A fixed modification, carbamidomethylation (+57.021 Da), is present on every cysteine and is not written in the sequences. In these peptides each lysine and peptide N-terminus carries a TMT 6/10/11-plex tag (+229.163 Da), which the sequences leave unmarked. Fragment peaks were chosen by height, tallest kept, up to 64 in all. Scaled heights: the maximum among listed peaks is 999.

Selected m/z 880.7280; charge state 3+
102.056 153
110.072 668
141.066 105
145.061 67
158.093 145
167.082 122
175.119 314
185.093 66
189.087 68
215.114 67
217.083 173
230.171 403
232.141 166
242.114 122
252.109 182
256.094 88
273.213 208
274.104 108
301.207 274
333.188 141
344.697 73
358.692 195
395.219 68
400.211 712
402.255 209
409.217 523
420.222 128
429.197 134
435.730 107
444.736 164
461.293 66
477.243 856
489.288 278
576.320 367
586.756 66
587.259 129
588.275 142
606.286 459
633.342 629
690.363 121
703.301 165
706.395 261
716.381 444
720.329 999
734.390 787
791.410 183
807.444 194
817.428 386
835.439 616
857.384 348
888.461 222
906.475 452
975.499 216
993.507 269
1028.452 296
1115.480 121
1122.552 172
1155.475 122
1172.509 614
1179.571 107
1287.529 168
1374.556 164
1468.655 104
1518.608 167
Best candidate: ATSSGTTASEGSSDGSGNHNEGSTGR, probability 0.99
PTMs: only the fixed ones; Molecular formula: C97[13C]4H163N34[15N]O48; Theoretical neutral mass: 2639.1494 Da; Error: +4.8 ppm; Share of listed intensity explained: 84%; Bonds covered: 24 of 25; Observed mass: 2639.162 Da; Stretches of unproven order: G17-N18
Fragment ions: 102.056 -> imm. E, 110.072 -> imm. H, 145.061 -> internal-SG, 158.093 -> y1-NH3, 175.119 -> y1, 189.087 -> internal-TS, 215.114 -> y2-NH3, 217.083 -> internal-SE, 230.171 -> whole tag, 232.141 -> y2, 252.109 -> internal-NH, 256.094 -> internal-SEG-H2O, 273.213 -> a1, 274.104 -> internal-SEG, 301.207 -> b1, 333.188 -> y3, 402.255 -> b2, 420.222 -> y4, 429.197 -> y8++, 461.293 -> a3, 477.243 -> y5, 489.288 -> b3, 576.320 -> b4, 586.756 -> y12++, 588.275 -> y6-H2O, 606.286 -> y6, 633.342 -> b5, 703.301 -> y7-NH3, 706.395 -> a6, 716.381 -> b6-H2O, 720.329 -> y7, 734.390 -> b6, 807.444 -> a7, 817.428 -> b7-H2O, 835.439 -> b7, 857.384 -> y8, 888.461 -> b8-H2O, 906.475 -> b8, 975.499 -> b9-H2O, 993.507 -> b9, 1028.452 -> y10, 1115.480 -> y11, 1122.552 -> b10, 1155.475 -> y12-NH3, 1172.509 -> y12, 1179.571 -> b11, 1287.529 -> y13, 1374.556 -> y14, 1468.655 -> b14, 1518.608 -> y16

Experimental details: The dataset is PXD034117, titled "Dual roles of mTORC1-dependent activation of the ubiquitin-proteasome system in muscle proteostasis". The sample analysed here came from Mus musculus. The sample: material: skeletal muscle. Proteolysis was carried out with trypsin. Run on Q Exactive HF.